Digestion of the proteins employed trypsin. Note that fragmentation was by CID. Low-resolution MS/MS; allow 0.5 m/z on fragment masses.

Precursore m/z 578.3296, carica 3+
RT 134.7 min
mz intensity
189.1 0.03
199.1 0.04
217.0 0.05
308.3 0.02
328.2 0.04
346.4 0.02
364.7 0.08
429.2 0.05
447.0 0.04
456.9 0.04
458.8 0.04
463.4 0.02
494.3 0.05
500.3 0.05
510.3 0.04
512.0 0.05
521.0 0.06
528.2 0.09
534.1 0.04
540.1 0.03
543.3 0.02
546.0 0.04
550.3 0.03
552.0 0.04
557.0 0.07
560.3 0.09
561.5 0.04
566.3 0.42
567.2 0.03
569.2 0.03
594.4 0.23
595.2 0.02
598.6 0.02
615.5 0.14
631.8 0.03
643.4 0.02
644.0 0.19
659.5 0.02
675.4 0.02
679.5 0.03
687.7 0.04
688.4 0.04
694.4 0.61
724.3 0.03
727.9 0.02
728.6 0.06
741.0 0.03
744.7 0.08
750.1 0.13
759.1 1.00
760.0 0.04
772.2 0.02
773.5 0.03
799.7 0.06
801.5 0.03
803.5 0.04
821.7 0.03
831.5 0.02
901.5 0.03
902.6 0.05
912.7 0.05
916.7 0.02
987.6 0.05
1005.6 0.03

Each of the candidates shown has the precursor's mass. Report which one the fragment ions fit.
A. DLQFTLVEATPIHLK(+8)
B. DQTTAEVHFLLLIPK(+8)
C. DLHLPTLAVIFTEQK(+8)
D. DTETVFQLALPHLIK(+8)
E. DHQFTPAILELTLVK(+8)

Selected: D, DTETVFQLALPHLIK(+8). Totals of matched b and y ions: 5 for A, 3 for B, 1 for C, 18 for D and 3 for E.

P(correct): 99%
Peak identities: b3-H2O+ at 328.2 | y6++ at 364.7 | y8++ at 456.9 | y9++ at 521.0 | b5-H2O+ at 528.2 | y10++ at 594.4 | y5+ at 615.5 | y11++ at 644.0 | b6-H2O+ at 675.4 | y12++ at 694.4 | y6+ at 728.6 | y13-H2O++ at 750.1 | y13++ at 759.1 | y7+ at 799.7 | y8+ at 912.7 | b9-H2O+ at 987.6 | b9+ at 1005.6